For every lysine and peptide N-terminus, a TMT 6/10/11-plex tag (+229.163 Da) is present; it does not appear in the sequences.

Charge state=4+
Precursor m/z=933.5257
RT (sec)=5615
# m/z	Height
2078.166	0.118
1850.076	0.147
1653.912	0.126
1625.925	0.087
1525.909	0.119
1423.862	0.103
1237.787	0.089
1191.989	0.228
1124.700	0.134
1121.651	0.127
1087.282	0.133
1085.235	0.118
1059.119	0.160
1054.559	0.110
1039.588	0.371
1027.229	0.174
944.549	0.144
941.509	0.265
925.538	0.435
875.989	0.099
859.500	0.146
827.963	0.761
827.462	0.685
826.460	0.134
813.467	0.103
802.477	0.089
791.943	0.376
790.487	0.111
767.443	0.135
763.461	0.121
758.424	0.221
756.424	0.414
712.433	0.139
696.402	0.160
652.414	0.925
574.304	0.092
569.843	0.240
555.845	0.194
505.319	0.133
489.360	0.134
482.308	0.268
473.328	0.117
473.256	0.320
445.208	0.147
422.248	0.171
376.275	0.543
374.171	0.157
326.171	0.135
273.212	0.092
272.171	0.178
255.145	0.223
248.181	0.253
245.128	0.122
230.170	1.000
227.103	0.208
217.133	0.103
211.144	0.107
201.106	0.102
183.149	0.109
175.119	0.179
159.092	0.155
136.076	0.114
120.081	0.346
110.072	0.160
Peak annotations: 175.119 = y1; 272.171 = y2; 482.308 = y4; 652.414 = y6; 767.443 = y7; 1124.700 = y8; 1237.787 = y9; 1423.862 = y10; 712.433 = y10^2; 1850.076 = y14; 925.538 = y14^2; 2078.166 = y16; 473.256 = b3; 574.304 = b4; 422.248 = b6^2; 569.843 = b9^2; 756.424 = b12^2; 791.943 = b13^2; 1653.912 = b14; 827.462 = b14^2; 875.989 = b15^2; 941.509 = b16^2; 1054.559 = b18^2; 1027.229 = b24^3; 255.145 = y2-NH3; 826.460 = b6-NH3; 1121.651 = b9-NH3; 273.212 = a1; 1625.925 = a14; 183.149 = internal LP-CO; 211.144 = internal LP; 217.133 = internal PF-CO; 227.103 = internal PE; 245.128 = internal PF; 326.171 = internal PEV; 374.171 = internal PFE; 445.208 = internal PFEA; 120.081 = F immonium; 159.092 = W immonium; 230.170 = tag ion; 827.963 = b14^2 M+1
Possible sequences:
1. AGDTIRVPVPFEAAPMPEVTWLKDGLPLPR (confidence 0.99)
Mods: only the fixed ones | Chemical formula: C167[13C]8H278N40[15N]2O45S | Error: +1.4 ppm | Bonds covered: 18 of 29 | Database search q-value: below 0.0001 | Observed mass: 3730.074 Da

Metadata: The sample is from Equus caballus. Conditions of this sample: strain: Warmblood; material: gluteus medius muscle; mixed groups: myofibrillar myopathy and control horses in one TMT10 set; extract: RIPA buffer protein extract, tryptic peptides. Proteolytic enzyme: trypsin. Mass spectrometer: Q Exactive HF.